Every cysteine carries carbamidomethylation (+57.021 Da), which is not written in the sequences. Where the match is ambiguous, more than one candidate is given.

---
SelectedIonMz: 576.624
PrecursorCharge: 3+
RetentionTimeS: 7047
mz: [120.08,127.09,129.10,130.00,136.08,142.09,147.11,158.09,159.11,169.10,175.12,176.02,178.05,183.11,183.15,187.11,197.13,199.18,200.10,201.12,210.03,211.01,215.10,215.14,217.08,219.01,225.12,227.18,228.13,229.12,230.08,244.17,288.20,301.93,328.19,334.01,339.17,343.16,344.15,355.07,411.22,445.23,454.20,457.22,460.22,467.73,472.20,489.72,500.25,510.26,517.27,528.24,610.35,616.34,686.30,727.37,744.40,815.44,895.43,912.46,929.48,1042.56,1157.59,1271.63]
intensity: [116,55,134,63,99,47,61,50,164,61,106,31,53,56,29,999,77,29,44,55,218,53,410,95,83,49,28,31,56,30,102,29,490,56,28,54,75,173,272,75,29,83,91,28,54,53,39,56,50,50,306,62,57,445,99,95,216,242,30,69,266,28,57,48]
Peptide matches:
* DVEINDLNAQVNDLR: firm, 99%
Chemical formula: C71H118N22O28
Share of listed intensity explained: 65%
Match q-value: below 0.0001
Order taken from the database: D1-V2, N12-D13
Ions assigned: [(175.12, "y1"), (288.20, "y2"), (517.27, "y4"), (616.34, "y5"), (744.40, "y6"), (815.44, "y7"), (929.48, "y8"), (1042.56, "y9"), (1157.59, "y10"), (1271.63, "y11"), (215.10, "b2"), (344.15, "b3"), (686.30, "b6"), (158.09, "y1-17"), (500.25, "y4-17"), (727.37, "y6-17"), (912.46, "y8-17"), (187.11, "a2"), (200.10, "AQ internal"), (201.12, "VE-28 internal"), (228.13, "IN internal"), (229.12, "VE internal"), (230.08, "ND internal"), (343.16, "IND internal"), (472.20, "EIND internal")]

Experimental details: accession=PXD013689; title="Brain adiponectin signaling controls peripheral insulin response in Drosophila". The sample was taken from Drosophila melanogaster. Experimental condition: material: whole larvae lysate; extract: anti-Myc immunoprecipitation. Proteolysis was carried out with trypsin. MS instrument: Q Exactive.